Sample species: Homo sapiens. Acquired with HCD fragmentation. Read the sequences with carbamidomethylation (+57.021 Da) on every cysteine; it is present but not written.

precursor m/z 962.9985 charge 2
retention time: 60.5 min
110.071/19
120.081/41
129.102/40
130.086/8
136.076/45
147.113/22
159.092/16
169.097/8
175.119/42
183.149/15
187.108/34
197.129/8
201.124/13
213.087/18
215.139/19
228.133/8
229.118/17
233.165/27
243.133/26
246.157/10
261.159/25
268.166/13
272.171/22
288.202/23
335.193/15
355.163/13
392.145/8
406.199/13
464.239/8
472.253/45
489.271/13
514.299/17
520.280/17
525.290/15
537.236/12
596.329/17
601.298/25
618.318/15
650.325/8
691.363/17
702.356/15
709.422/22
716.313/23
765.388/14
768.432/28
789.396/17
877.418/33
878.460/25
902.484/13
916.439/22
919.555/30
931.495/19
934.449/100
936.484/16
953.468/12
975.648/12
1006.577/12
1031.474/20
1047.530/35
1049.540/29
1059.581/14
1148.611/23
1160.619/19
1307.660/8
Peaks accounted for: y1+ +K at 147.113; y3+ +TS at 335.193; y4+ +E at 464.239; y6+ +VQ at 691.363; y8+ +GE at 877.418; y9+ +G at 934.449; y10+ +L at 1047.530; y11+ +L at 1160.619; b2+ +FI at 261.159; b4+ +LD at 489.271; b5+ +E at 618.318; b6+ +F at 765.388; b7+ +L at 878.460; y1-H2O+ at 129.102; y1-NH3+ at 130.086; y9-H2O+ at 916.439; a2+ at 233.165; LGG internal at 228.133; DEF internal at 392.145; imm. F at 120.081
Top candidate: FILDEFLLGGEVQETSK (0.99)
Modified residues: none; Formula: C88H137N19O29; Precursor error: -0.3 ppm; Explained intensity: 37%; Bond coverage: 11 of 16; From protein: AP-1 complex subunit sigma-2 (AP1S2, P56377); Residues: 111-127; Protein's organism: Homo sapiens; Precursor neutral mass: 1923.982 Da; Order not fixed by the main ion series: F1-I2, L3-D4, G10-E11, V12-Q13, T15-S16